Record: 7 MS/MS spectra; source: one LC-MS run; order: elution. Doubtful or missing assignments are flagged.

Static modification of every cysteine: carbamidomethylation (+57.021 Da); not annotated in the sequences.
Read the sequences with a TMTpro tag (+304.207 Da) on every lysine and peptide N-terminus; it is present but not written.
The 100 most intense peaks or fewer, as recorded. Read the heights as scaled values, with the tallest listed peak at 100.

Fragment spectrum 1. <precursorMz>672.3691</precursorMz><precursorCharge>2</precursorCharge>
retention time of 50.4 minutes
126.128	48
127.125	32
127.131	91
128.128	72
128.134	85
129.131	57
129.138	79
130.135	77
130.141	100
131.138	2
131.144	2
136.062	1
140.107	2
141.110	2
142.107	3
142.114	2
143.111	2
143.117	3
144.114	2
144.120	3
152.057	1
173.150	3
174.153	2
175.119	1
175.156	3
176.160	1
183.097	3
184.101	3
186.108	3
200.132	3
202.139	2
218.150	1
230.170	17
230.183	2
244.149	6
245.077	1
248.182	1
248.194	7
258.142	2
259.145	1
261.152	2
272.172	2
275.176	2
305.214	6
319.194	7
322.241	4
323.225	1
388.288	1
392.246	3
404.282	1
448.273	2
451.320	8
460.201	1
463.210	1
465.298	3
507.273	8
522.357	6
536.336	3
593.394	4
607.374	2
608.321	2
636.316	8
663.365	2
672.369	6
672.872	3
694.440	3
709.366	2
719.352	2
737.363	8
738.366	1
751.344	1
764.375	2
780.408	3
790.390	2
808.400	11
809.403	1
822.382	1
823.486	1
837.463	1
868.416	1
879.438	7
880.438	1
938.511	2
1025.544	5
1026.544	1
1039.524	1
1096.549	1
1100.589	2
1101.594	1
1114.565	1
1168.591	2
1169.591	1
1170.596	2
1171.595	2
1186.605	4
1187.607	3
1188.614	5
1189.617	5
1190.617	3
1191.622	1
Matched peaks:
reporter ion: 126.128
reporter ion: 127.125
reporter ion: 127.131
reporter ion: 128.128
reporter ion: 128.134
reporter ion: 129.131
reporter ion: 129.138
reporter ion: 130.135
reporter ion: 130.141
reporter ion: 131.138
reporter ion: 131.144
tag ion: 305.214
a1: 392.246
y1: 451.320
b2: 507.273
y2: 522.357
y3: 593.394
a3: 608.321
b3: 636.316
parent-H2O++: 663.365
parent++: 672.369
parent++ 13C: 672.872
b4: 751.344
b5: 822.382
y5: 837.463
Putative IDs:
* DSEDAAK (confidence 80%)
* SDEDAAK (confidence 10%)
Two adjacent residues could be the other way round.

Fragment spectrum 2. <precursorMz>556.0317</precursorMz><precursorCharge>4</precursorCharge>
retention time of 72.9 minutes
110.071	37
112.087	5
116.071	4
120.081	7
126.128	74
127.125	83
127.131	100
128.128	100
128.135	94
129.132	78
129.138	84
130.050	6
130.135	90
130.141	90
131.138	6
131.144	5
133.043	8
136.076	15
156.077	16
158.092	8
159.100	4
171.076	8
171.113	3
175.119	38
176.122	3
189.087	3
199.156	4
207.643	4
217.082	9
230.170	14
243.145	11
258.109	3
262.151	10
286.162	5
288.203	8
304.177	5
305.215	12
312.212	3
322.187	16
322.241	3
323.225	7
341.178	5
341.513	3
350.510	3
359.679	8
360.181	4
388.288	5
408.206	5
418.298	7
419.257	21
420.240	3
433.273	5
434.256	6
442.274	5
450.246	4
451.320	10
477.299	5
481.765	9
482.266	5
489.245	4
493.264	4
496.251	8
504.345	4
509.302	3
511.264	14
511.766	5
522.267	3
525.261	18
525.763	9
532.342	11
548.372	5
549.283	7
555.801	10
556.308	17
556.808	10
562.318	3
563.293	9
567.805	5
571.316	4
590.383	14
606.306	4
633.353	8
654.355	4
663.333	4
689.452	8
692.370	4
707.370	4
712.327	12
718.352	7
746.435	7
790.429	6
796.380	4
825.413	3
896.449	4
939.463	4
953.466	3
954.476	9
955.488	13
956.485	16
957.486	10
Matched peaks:
imm(H): 110.071
imm(R-NH3): 112.087
reporter ion: 126.128
reporter ion: 127.125
reporter ion: 127.131
reporter ion: 128.128
reporter ion: 128.135
reporter ion: 129.132
reporter ion: 129.138
reporter ion: 130.135
reporter ion: 130.141
reporter ion: 131.138
reporter ion: 131.144
imm(Y): 136.076
y1-NH3: 158.092
y1: 175.119
y1 13C: 176.122
b2++: 286.162
tag ion: 305.215
b6+++: 350.510
b3++: 359.679
b3++ 13C: 360.181
b4++: 408.206
b1: 442.274
y4: 496.251
int. PHIY: 511.264
b6++: 525.261
b6++ 13C: 525.763
b2: 571.316
b3-CH4SO: 654.355
b8++: 663.333
y6: 712.327
b3: 718.352
y7: 825.413
y8: 896.449
Putative IDs:
* HEM(ox)PPHIYAISESAYR (confidence 99%)

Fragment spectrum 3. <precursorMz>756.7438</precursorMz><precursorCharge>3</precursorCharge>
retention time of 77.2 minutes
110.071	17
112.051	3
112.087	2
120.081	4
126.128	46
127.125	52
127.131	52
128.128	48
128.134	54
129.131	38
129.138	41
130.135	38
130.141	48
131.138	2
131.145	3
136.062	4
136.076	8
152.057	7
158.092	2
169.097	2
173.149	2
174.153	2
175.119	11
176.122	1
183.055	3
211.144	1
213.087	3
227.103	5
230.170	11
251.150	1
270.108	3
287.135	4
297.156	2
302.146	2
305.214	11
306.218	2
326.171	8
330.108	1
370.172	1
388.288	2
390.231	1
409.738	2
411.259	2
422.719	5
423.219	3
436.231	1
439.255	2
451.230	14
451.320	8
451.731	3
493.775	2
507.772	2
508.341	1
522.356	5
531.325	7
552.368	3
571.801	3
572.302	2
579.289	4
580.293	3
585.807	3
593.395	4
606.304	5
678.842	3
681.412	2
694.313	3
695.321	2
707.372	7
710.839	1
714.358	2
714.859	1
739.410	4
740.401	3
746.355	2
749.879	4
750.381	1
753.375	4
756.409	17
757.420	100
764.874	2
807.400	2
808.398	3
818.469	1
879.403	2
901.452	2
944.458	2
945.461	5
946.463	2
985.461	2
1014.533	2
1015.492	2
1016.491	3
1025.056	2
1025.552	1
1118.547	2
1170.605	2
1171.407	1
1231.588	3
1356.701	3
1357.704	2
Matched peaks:
imm(R-NH3): 112.087
reporter ion: 126.128
reporter ion: 127.125
reporter ion: 127.131
reporter ion: 128.128
reporter ion: 128.134
reporter ion: 129.131
reporter ion: 129.138
reporter ion: 130.135
reporter ion: 130.141
reporter ion: 131.138
reporter ion: 131.145
tag ion: 305.214
tag ion 13C: 306.218
b4++: 409.738
y1: 451.320
y2: 522.356
y3: 593.395
b10++: 710.839
b11++: 746.355
b4: 818.469
b8-CH4SO: 1170.605
Putative IDs:
* ERDLGM(ox)PDGEAALAAK (confidence 90%)

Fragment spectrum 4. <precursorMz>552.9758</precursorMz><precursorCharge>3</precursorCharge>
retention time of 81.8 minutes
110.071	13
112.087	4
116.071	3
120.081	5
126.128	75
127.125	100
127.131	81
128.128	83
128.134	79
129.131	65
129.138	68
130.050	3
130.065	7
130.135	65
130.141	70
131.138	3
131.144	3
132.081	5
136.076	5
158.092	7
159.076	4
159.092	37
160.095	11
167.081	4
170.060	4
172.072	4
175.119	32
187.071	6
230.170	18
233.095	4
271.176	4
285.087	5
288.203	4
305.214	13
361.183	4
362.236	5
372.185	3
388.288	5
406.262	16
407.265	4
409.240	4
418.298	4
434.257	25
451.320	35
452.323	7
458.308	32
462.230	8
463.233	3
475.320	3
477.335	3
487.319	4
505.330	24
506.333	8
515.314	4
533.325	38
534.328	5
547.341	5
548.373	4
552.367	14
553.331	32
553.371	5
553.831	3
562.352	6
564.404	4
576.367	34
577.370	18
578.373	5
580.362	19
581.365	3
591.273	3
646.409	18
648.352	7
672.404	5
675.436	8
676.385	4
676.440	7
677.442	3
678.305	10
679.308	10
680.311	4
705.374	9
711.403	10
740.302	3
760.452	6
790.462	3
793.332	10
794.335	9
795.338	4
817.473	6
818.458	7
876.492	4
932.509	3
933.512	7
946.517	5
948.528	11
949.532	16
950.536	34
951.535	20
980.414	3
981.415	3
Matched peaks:
reporter ion: 126.128
reporter ion: 127.125
reporter ion: 127.131
reporter ion: 128.128
reporter ion: 128.134
reporter ion: 129.131
reporter ion: 129.138
reporter ion: 130.135
reporter ion: 130.141
reporter ion: 131.138
reporter ion: 131.144
tag ion: 305.214
a1: 406.262
a1 13C: 407.265
b1: 434.257
y1: 451.320
y1 13C: 452.323
a2: 505.330
a2 13C: 506.333
b2-H2O: 515.314
b2: 533.325
b2 13C: 534.328
y2-H2O: 562.352
y2: 580.362
y2 13C: 581.365
b3: 646.409
y3: 711.403
b4: 760.452
b5: 817.473
b6: 946.517
Putative IDs:
* EVLNGEMEK (confidence 99%)

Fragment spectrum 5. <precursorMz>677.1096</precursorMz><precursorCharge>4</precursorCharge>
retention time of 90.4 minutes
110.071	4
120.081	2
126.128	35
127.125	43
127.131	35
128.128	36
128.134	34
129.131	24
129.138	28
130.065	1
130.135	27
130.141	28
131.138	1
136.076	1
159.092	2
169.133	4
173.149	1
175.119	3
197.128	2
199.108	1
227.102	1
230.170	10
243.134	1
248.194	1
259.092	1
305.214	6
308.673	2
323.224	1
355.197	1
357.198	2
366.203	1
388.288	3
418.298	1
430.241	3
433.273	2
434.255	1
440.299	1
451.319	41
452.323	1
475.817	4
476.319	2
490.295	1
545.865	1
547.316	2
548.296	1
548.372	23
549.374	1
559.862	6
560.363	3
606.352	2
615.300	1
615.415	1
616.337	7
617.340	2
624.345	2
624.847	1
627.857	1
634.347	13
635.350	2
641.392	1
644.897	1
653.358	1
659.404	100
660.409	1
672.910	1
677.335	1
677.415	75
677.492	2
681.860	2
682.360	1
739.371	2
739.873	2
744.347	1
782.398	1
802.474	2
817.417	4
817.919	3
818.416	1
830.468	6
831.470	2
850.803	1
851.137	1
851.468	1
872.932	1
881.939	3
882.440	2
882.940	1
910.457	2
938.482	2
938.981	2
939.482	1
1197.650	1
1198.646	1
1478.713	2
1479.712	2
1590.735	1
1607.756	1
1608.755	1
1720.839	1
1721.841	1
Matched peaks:
imm(H): 110.071
reporter ion: 126.128
reporter ion: 127.125
reporter ion: 127.131
reporter ion: 128.128
reporter ion: 128.134
reporter ion: 129.131
reporter ion: 129.138
reporter ion: 130.135
reporter ion: 130.141
reporter ion: 131.138
y1: 175.119
tag ion: 305.214
b1: 433.273
b2: 490.295
b3: 547.316
a4: 606.352
y5: 615.300
b4-H2O: 616.337
b4-H2O 13C: 617.340
y8++: 624.345
y8++ 13C: 624.847
b4: 634.347
b4 13C: 635.350
y9++: 681.860
y9++ 13C: 682.360
y10++: 739.371
y10++ 13C: 739.873
y6: 744.347
a6: 802.474
y12++: 817.417
y12++ 13C: 817.919
y12++ 13C2: 818.416
b6: 830.468
b6 13C: 831.470
y13-H2O++: 872.932
y13++: 881.939
y13++ 13C: 882.440
y13++ 13C2: 882.940
y14++: 938.482
y14++ 13C: 938.981
y14++ 13C2: 939.482
Putative IDs:
* QGGSPVIEGVDDAKEMAHTR (confidence 99%)

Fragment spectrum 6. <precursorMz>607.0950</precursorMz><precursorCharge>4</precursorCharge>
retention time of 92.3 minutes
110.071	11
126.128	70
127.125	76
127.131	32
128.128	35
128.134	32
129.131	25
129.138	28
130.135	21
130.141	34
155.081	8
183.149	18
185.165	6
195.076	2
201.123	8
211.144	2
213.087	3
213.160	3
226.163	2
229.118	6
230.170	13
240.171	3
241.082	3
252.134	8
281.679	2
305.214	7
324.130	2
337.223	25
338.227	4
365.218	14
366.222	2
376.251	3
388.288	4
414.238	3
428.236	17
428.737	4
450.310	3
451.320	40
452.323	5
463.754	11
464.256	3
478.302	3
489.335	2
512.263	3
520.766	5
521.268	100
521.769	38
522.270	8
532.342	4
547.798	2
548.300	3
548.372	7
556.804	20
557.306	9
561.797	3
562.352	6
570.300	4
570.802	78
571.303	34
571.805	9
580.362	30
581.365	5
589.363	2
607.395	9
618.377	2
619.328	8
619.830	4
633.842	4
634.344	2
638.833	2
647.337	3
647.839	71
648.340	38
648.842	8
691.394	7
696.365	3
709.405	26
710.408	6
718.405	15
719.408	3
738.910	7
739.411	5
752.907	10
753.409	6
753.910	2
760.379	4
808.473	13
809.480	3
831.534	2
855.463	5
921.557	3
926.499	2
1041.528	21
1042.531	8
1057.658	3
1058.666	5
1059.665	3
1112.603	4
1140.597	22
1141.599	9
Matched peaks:
imm(H): 110.071
reporter ion: 126.128
reporter ion: 127.125
reporter ion: 127.131
reporter ion: 128.128
reporter ion: 128.134
reporter ion: 129.131
reporter ion: 129.138
reporter ion: 130.135
reporter ion: 130.141
int. PG: 155.081
int. PI-CO: 183.149
int. IV-CO: 185.165
int. VE-CO: 201.123
int. PI: 211.144
int. IV: 213.160
y1++: 226.163
int. VE: 229.118
int. PGP: 252.134
y2-H2O++: 281.679
tag ion: 305.214
int. GEH: 324.130
int. PGPI: 365.218
int. PGPI 13C: 366.222
b1: 376.251
b6++: 428.236
b6++ 13C: 428.737
y1: 451.320
y1 13C: 452.323
b7++: 463.754
b7++ 13C: 464.256
int. PGPII: 478.302
b8-H2O++: 512.263
b8++: 521.268
b8++ 13C: 521.769
b8++ 13C2: 522.270
b3: 532.342
b9-H2O++: 561.797
y2-H2O: 562.352
b9++: 570.802
b9++ 13C: 571.303
b9++ 13C2: 571.805
y2: 580.362
y2 13C: 581.365
b4: 589.363
b10++: 619.328
b10++ 13C: 619.830
b11-H2O++: 638.833
b11++: 647.839
b11++ 13C: 648.340
b11++ 13C2: 648.842
y3-H2O: 691.394
b12++: 696.365
y3: 709.405
y3 13C: 710.408
b5: 718.405
b5 13C: 719.408
b13++: 752.907
b13++ 13C: 753.409
b13++ 13C2: 753.910
y4: 808.473
y4 13C: 809.480
b6: 855.463
y5: 921.557
b7: 926.499
b8: 1041.528
b8 13C: 1042.531
a9: 1112.603
b9: 1140.597
b9 13C: 1141.599
Putative IDs:
* AGVGEHADVPGPIIVEEK (confidence 99%)

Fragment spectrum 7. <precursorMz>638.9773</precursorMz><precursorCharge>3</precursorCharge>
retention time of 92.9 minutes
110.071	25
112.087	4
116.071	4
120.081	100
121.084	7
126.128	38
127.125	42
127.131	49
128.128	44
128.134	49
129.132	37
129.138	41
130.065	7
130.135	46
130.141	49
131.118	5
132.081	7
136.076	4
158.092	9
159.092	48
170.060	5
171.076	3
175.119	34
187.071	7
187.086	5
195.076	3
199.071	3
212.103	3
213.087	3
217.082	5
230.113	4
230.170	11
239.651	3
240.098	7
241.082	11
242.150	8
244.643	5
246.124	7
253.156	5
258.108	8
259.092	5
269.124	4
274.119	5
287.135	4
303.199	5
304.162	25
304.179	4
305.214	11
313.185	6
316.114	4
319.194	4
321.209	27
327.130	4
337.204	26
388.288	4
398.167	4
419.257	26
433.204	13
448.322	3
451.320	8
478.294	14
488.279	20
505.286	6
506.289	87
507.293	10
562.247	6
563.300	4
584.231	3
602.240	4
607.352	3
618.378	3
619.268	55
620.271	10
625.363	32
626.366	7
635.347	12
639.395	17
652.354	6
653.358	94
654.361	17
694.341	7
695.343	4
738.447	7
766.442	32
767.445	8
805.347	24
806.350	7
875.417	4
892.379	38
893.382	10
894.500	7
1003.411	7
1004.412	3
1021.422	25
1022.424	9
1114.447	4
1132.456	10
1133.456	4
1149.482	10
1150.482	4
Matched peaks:
imm(R-NH3): 112.087
imm(F): 120.081
imm(F) 13C: 121.084
reporter ion: 126.128
reporter ion: 127.125
reporter ion: 127.131
reporter ion: 128.128
reporter ion: 128.134
reporter ion: 129.132
reporter ion: 129.138
reporter ion: 130.135
reporter ion: 130.141
y1-NH3: 158.092
imm(W): 159.092
y1: 175.119
int. GE: 187.071
int. ES-H2O: 199.071
int. ES: 217.082
int. QE-CO: 230.113
int. QE-H2O: 240.098
int. EE-H2O: 241.082
int. LQ: 242.150
int. SW-CO: 246.124
int. QE: 258.108
int. EE: 259.092
int. SW: 274.119
y2-NH3: 287.135
y2: 304.162
tag ion: 305.214
int. GEE: 316.114
b1: 419.257
y3: 433.204
a2: 478.294
b2-H2O: 488.279
b2: 506.289
b2 13C: 507.293
y4: 562.247
y5-NH3: 602.240
y5: 619.268
y5 13C: 620.271
a3: 625.363
a3 13C: 626.366
b3-H2O: 635.347
b3: 653.358
b3 13C: 654.361
a4: 738.447
b4: 766.442
b4 13C: 767.445
y6: 805.347
y6 13C: 806.350
y7: 892.379
y7 13C: 893.382
b5: 894.500
y8-H2O: 1003.411
y8-H2O 13C: 1004.412
y8: 1021.422
y8 13C: 1022.424
y9-NH3: 1132.456
y9-NH3 13C: 1133.456
y9: 1149.482
y9 13C: 1150.482
Putative IDs:
* NSFLQESWGEEER (confidence 99%)

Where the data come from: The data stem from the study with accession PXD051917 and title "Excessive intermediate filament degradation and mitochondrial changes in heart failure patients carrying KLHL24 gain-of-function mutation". The sample analysed here came from Homo sapiens. Protease: trypsin. Note that the data were acquired on Orbitrap Exploris 480 with HCD fragmentation.